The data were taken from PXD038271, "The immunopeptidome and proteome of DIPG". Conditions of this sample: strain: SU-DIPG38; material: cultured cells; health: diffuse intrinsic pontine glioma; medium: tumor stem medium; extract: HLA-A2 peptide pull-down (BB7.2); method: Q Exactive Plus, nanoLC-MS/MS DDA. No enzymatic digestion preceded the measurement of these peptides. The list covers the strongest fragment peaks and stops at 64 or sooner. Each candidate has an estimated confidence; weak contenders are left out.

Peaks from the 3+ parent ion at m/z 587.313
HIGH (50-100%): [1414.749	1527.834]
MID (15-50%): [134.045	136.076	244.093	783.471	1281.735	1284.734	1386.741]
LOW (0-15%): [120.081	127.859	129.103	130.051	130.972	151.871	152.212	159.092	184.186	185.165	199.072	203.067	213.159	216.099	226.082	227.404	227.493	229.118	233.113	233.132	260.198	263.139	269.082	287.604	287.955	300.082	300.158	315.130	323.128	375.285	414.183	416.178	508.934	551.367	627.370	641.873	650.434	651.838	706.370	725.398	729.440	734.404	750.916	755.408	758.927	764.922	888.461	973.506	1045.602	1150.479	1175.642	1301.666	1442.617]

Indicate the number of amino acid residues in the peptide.
Peptide length = 16 residues.

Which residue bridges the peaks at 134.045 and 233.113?
The gap amounts to 99.068; the matching residue is valine (V) at residue mass 99.068.

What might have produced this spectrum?
NEATGNKYVPRAILVD (prob. 98%)

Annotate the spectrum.
y1 (134.045); y2 (233.113); y7 (783.471); y9 (1045.602); y14^2+ (758.927); b2 (244.093); b3 (315.130); b4 (416.178); b12 (1301.666); b13 (1414.749); b14 (1527.834); b2-18 (226.082); b14-18^2+ (755.408); a2 (216.099); a13 (1386.741); int LV-28 (185.165); int LV (213.159); int YV (263.139); int PRAIL (551.367); int PRAILV (650.434); imm. Y (136.076)

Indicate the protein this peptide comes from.
Tubulin beta-2B chain (TUBB2B, Q9BVA1), residues 52 to 67.

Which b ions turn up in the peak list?
b2, b3, b4, b12, b13 and b14.